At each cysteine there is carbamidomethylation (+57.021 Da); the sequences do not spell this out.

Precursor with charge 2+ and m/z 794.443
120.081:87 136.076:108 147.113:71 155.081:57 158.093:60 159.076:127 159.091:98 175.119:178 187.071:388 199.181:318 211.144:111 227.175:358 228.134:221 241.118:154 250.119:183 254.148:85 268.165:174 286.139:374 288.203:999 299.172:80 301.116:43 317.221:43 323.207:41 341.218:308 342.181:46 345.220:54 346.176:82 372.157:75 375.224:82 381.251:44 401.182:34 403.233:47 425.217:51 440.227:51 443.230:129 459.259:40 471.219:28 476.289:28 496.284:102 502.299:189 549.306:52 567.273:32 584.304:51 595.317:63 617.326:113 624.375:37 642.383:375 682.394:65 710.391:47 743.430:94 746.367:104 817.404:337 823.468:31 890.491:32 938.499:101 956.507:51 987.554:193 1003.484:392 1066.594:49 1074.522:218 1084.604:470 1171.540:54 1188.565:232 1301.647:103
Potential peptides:
* LLNYPPFTPGILDK, 99%
Elemental formula: C77H118N16O20
Matched intensity: 35%
Bonds covered: 9 of 13
Protein: Sucrase-isomaltase, intestinal (Sis, F8VQM5)
Position in protein: 514-527
Taxon: Mus musculus
Specificity: one end was not made by the enzyme
Stretches of unproven order: P9-I11, L12-D13
Identified fragments: y10 (1084.604) | y6 (642.383) | b2 (227.175) | a2 (199.181) | b3 (341.218) | y9 (987.554) | internal PGI (268.165) | internal PPFT (443.230) | immonium Y (136.076) | y7 (743.430) | immonium F (120.081) | internal PFT (346.176) | y3 (375.224) | y1 (147.113) | b5-NH3 (584.304) | y10-H2O (1066.594) | internal PPF (342.181) | internal PGIL (381.251) | b3-H2O (323.207) | y6-H2O (624.375) | y8 (890.491)

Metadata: Biological source: Mus musculus. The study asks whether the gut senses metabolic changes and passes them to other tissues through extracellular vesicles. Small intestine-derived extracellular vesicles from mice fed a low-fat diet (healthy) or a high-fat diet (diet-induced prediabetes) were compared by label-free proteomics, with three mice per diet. Sample details: material: small intestine-derived extracellular vesicles; treatment: high-fat diet; extract: ultracentrifugation and sucrose cushion EV pellet. Cleavage enzyme: trypsin. The instrument in this experiment was Q Exactive HF.